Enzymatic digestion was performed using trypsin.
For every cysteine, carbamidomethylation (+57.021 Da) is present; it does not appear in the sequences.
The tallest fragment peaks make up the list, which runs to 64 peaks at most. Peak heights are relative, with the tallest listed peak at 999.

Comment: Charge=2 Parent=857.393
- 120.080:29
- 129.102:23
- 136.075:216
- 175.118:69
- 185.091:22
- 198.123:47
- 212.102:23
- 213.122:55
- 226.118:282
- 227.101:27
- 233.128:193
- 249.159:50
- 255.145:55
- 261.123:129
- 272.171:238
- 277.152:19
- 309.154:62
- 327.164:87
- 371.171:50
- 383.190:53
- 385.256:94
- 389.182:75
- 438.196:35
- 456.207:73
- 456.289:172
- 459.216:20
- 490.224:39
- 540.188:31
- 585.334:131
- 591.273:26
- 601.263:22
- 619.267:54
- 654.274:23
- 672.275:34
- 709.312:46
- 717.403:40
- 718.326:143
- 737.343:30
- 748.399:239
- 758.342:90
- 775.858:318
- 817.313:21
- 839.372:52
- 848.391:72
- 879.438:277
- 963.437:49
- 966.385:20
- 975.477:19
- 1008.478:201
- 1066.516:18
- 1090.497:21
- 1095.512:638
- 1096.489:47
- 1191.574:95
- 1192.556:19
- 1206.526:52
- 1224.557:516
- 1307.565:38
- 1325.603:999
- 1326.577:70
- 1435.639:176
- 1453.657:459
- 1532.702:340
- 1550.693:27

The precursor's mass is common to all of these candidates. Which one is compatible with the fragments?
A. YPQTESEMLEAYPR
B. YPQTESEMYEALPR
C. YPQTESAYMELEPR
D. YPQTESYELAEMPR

It's B: YPQTESEMYEALPR. Ion types: b and y; matched: 16 for A, 18 for B, 13 for C and 13 for D.

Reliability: 99%
Interpreted peaks:
- imm(Y), 136.075
- y1, 175.118
- int PQ-CO, 198.123
- int PQ, 226.118
- a2, 233.128
- y2-NH3, 255.145
- b2, 261.123
- y2, 272.171
- int PQT-H2O, 309.154
- int PQT, 327.164
- b3-H2O, 371.171
- y3, 385.256
- b3, 389.182
- int PQTE, 456.207
- y4, 456.289
- b4, 490.224
- y5, 585.334
- a5, 591.273
- b5-H2O, 601.263
- b5, 619.267
- y12-H2O++, 718.326
- y6, 748.399
- y13++, 775.858
- p-H2O++, 848.391
- y7, 879.438
- b8, 966.385
- y8, 1008.478
- y9, 1095.512
- y10, 1224.557
- y11, 1325.603
- y12-H2O, 1435.639
- y12, 1453.657
- y13-H2O, 1532.702